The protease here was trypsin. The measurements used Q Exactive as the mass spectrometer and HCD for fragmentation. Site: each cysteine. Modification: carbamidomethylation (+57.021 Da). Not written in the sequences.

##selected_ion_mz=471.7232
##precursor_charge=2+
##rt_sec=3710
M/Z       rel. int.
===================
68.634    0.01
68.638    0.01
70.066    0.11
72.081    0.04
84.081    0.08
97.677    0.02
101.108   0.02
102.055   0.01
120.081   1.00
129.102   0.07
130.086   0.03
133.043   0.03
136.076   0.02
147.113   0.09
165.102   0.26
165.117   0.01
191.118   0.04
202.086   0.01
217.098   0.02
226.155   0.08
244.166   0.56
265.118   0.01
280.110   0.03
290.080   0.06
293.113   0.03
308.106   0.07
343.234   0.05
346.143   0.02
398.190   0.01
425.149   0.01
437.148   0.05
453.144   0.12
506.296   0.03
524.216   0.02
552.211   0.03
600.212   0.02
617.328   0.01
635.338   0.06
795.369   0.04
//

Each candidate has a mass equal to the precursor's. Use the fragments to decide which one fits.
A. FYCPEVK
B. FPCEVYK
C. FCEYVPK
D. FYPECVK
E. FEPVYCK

Select C (FCEYVPK). Number of matched b and y ions: 3 for A, 3 for B, 10 for C, 3 for D and 3 for E.

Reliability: firm, 99%
Explained peaks:
ion	m/z
P immonium	70.066
V immonium	72.081
K-NH3 immonium	84.081
K immonium	101.108
E immonium	102.055
F immonium	120.081
y1-H2O	129.102
y1-NH3	130.086
C(cam) immonium	133.043
Y immonium	136.076
y1	147.113
y2-H2O	226.155
y2	244.166
int. EY-CO	265.118
a2	280.110
int. CE	290.080
int. EY	293.113
b2	308.106
y3	343.234
y6++	398.190
b3	437.148
int. CEY	453.144
y4	506.296
int. CEYV	552.211
b4	600.212
y5-H2O	617.328
y5	635.338
y6	795.369